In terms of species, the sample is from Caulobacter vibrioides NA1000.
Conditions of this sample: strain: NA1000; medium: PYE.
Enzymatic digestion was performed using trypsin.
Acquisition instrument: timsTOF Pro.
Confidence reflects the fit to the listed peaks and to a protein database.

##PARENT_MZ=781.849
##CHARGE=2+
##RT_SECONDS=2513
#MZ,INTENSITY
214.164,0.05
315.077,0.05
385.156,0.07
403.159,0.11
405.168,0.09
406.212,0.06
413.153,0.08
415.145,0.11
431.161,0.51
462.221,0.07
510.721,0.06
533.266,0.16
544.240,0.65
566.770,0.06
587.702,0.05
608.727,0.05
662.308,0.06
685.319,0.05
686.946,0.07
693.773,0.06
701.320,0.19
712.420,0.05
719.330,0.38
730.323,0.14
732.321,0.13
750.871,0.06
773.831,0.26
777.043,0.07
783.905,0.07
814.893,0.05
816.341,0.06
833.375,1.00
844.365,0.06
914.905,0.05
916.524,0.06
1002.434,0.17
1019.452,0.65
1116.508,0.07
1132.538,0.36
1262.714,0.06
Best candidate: C[Pyro-carbamidomethyl]TSVLWNGEAGETR
How sure: 35%
Runners-up: something unlisted, 65%
Ion assignments: y(8) = 833.38; b(5) = 544.24; y(9) = 1019.45; b(4) = 431.16; y(7) = 719.33; y(10) = 1132.54; y(7)-18 = 701.32; y(9)-17 = 1002.43; y(5) = 533.27; b(6) = 730.32; b(4)-18 = 413.15; y(6) = 662.31; y(8)-17 = 816.34; y(10)^2 = 566.77; b(7) = 844.37